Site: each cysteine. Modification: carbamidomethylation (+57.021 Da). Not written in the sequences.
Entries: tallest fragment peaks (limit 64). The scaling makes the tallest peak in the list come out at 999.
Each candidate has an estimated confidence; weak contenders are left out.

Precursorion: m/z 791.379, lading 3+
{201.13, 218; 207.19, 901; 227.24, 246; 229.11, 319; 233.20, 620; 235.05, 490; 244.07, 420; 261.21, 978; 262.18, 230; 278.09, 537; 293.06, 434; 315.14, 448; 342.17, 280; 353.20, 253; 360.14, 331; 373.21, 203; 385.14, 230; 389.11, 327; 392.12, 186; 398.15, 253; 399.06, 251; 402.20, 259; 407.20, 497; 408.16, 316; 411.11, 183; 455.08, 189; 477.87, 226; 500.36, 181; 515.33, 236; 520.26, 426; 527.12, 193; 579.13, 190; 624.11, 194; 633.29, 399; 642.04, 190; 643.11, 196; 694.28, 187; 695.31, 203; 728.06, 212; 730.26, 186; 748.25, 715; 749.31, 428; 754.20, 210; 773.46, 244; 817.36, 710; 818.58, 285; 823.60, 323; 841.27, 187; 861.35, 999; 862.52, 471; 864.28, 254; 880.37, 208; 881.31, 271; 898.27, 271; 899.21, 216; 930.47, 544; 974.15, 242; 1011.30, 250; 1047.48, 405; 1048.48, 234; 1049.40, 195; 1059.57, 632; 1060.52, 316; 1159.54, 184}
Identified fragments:
278.09  y2
407.20  y3
520.26  y4
633.29  y5
748.25  y6
861.35  y7
1047.48  y8
235.05  b2
398.15  b3
527.12  b4
642.04  b5
841.27  b7
898.27  b8
1011.30  b9
624.11  b5-H2O
880.37  b8-H2O
881.31  b8-NH3
207.19  a2
749.31  y6 iso1
862.52  y7 iso1
1048.48  y8 iso1
Proposed sequence: SFYEDQAGIADQWIDLIEMK
Probability correct: 99%
Intensity explained: 39% | Cleavages seen: 14 of 19 | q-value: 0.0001 | Protein's organism: Bacillus subtilis | Precursor neutral mass: 2371.115 Da | Stretches of unproven order: S1-F2, Q6-A7, A10-Q12, M19-K20

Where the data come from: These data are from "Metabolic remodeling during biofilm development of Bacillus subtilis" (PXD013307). In terms of species, the sample is from Bacillus subtilis subsp. subtilis NCIB 3610 = ATCC 6051 = DSM 10. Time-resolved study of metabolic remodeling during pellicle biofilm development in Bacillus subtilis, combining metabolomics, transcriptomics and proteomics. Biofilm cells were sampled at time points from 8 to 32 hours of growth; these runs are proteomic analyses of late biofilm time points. Enzyme: trypsin. MS/MS fragmentation: HCD. Fragments were measured at unit resolution, so match them within 0.5 m/z.